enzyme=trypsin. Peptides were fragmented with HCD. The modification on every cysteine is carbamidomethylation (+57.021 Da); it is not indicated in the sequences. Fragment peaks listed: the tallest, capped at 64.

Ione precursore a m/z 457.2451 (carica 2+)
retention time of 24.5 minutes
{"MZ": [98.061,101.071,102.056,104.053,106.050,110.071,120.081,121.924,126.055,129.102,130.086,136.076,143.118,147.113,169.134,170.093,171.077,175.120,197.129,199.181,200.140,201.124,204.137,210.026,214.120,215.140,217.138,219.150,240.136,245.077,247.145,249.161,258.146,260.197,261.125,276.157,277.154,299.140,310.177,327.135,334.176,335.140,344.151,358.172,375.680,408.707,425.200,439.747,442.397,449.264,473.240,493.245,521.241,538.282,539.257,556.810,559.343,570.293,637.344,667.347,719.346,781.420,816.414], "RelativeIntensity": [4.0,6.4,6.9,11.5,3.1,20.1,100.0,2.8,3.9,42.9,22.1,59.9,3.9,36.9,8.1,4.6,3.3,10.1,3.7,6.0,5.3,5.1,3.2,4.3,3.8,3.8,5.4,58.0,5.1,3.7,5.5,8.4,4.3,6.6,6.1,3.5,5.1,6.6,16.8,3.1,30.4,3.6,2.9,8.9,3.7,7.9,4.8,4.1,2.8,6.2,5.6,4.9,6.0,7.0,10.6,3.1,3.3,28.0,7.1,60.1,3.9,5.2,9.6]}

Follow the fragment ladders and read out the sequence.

For the precursor at m/z 457.2451 in charge state 2+, the neutral mass is 912.476 Da.

y series, read from the C-terminus, beginning at water plus a proton (19.018):
y1 147.113: +128.095 = K
y2 310.177: +163.064 = Y
y3 473.240: +163.063 = Y
y4 570.293: +97.053 = P
y5 667.347: +97.054 = P
Step from the last y ion to MH+: 246.14 = a gap that may be F + V (this step gives no order)

Putting the steps together: <gap 246.14>PPYYK. This is not a full sequence.

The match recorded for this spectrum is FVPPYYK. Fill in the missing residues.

246.14: FV, 246.137 by calculation
The whole peptide comes to 912.475 Da, against 912.476 measured.

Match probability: 98%
Assignments:
- y1, 147.113
- y2, 310.177
- y3, 473.240
- y4, 570.293
- y5, 667.347
- y5++, 334.176
- b2, 247.145
- y1-H2O, 129.102
- y1-NH3, 130.086
- a2, 219.150
- VP-CO internal, 169.134
- VP internal, 197.129
- PY internal, 261.125
- YY-CO internal, 299.140
- YY internal, 327.135
- PPYY internal, 521.241
- F immonium, 120.081
- Y immonium, 136.076